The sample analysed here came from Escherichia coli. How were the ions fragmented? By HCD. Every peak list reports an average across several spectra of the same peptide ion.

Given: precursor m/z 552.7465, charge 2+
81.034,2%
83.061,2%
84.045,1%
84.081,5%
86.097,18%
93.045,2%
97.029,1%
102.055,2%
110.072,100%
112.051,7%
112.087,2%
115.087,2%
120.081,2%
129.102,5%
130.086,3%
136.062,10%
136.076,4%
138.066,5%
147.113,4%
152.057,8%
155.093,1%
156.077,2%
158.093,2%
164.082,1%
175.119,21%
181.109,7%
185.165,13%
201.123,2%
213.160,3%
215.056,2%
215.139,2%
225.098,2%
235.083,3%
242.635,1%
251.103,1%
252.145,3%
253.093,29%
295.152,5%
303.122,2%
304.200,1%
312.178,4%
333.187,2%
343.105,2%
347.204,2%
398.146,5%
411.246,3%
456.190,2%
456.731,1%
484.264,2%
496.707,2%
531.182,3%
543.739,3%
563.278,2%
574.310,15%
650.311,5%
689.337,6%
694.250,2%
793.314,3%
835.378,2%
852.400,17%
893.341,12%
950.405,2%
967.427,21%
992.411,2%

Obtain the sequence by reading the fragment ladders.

Precursor neutral mass is 1103.478 Da (m/z 552.7465, charge state 2+).

With water plus a proton (19.018) as the starting point, the y ladder from the C-terminus reads:
y1 175.119: +156.101 = R
y2 312.178: +137.059 = H
y3 411.246: +99.068 = V
y4 574.310: +163.064 = Y
y5 689.337: +115.027 = D
y6 852.400: +163.063 = Y
y7 967.427: +115.027 = D
Subtracting the last y ion from MH+: 137.06 = H

b ladder from the N-terminus, baseline proton = 1.007:
b2 253.093: +252.086 = a gap, perhaps D + H
b4 531.182: +278.089 = a gap, perhaps D + Y, or F + M, or M + M(+15.99)
b5 694.250: +163.068 = Y
b6 793.314: +99.064 = V
From the last b ion up to MH+ less water: 293.16 = a gap, perhaps H + R

Peptide: HDYDYVHR | calculated mass: 1103.478 Da.

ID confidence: firm, 99%
Fragment ions: y(1) = 175.119; y(2) = 312.178; y(3) = 411.246; y(4) = 574.310; y(5) = 689.337; y(6) = 852.400; y(7) = 967.427; b(2) = 253.093; b(4) = 531.182; b(5) = 694.250; b(6) = 793.314; y(1)-NH3 = 158.093; y(2)-NH3 = 295.152; y(6)-NH3 = 835.378; y(7)-NH3 = 950.405; b(2)-H2O = 235.083; b(3)-H2O = 398.146; a(2) = 225.098; p-H2O++ = 543.739; imm. H = 110.072; imm. R-NH3 = 112.087; imm. Y = 136.076